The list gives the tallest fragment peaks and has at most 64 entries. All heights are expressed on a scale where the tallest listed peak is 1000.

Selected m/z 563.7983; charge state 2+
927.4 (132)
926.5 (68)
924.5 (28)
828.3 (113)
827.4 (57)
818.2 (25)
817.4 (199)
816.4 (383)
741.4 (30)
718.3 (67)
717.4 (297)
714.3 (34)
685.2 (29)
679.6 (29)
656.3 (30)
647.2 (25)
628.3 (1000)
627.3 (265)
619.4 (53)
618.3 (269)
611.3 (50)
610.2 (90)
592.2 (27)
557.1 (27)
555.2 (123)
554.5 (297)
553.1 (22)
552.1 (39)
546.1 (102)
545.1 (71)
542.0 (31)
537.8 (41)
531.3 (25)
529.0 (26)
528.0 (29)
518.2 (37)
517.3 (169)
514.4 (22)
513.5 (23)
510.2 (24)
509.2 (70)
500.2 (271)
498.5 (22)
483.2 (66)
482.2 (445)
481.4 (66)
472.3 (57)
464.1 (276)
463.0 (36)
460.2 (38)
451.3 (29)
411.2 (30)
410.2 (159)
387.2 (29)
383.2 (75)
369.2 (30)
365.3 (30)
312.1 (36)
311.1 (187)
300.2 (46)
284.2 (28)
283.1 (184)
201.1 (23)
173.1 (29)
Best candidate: YFVVTGAGGAGK
Estimated probability: 99%
Cleavages seen: 6 of 11
Protein: shikimate dehydrogenase (NADP(+)) (KP509_15G063200, A0A8T2T5X4)
Protein positions: 366-377
Species: Ceratopteris richardii
Measured neutral mass: 1125.582 Da
Residues whose order the peaks leave open: A7-K12
Annotation: 482.2 is y11 2+ | 816.4 is y10 | 717.4 is y9 | 500.2 is y7-NH3 | 618.3 is y8 | 817.4 is y10 isotope | 311.1 is b2 | 283.1 is a2 | 517.3 is y7 | 410.2 is b3 | 610.2 is b5 | 509.2 is b4 | 718.3 is y9 isotope | 619.4 is y8 isotope | 460.2 is y6 | 518.2 is y7 isotope | 411.2 is b3 isotope | 592.2 is b5-H2O | 510.2 is b4 isotope

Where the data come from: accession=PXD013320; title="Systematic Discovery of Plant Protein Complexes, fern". Organism(s): Ceratopteris richardii. Peptides were produced with trypsin as the protease. Mass spectrometer: Orbitrap Fusion. The fragment scans are low resolution (about ±0.5 m/z).